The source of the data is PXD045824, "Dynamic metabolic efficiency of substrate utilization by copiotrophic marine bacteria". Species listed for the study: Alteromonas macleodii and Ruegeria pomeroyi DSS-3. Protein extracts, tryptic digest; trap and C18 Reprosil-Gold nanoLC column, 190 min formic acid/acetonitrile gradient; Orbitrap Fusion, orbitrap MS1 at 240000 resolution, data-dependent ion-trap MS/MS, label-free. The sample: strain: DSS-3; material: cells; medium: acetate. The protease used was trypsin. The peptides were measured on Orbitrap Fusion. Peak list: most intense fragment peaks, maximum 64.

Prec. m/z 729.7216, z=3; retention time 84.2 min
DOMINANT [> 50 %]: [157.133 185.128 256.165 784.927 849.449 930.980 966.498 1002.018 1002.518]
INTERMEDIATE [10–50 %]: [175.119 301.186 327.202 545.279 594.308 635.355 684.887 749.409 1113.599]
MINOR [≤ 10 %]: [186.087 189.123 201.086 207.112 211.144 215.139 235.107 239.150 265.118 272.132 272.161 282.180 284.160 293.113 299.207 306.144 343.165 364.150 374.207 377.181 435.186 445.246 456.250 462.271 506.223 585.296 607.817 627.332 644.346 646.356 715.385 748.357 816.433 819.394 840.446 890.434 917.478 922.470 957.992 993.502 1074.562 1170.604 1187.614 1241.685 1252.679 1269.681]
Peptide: ALAAYEAEVRPVTTAVGQANR (99%)
Molecular formula: C94H155N29O31 | Explained intensity: 78% | Backbone bonds with an ion: 15 of 20 | Observed mass: 2186.143 Da
Ion assignments: 157.133: a2, 175.119: y1, 185.128: b2, 186.087: internal GQ, 201.086: internal EA, 207.112: internal AY-CO, 235.107: internal AY, 256.165: b3, 265.118: internal YE-CO, 272.132: y2-NH3, 293.113: internal YE, 299.207: a4, 306.144: internal AAY, 327.202: b4, 364.150: internal AYE, 435.186: internal AAYE, 545.279: y5, 635.355: y12^2, 644.346: y6, 684.887: y13^2, 715.385: y7, 749.409: y14^2, 784.927: y15^2, 816.433: y8, 819.394: b8, 840.446: y16-H2O^2, 849.449: y16^2, 917.478: y9, 922.470: y17-NH3^2, 930.980: y17^2, 957.992: y18-NH3^2, 966.498: y18^2, 993.502: y19-NH3^2, 1002.018: y19^2, 1074.562: b10, 1113.599: y11
Probable co-eluting peptide: SAIIAVTREDGGVIG, 2+, precursor 729.40. Ions: 189.123: y2, 272.161: b3, 1002.518: y10, 1170.604: b12, 1269.681: b13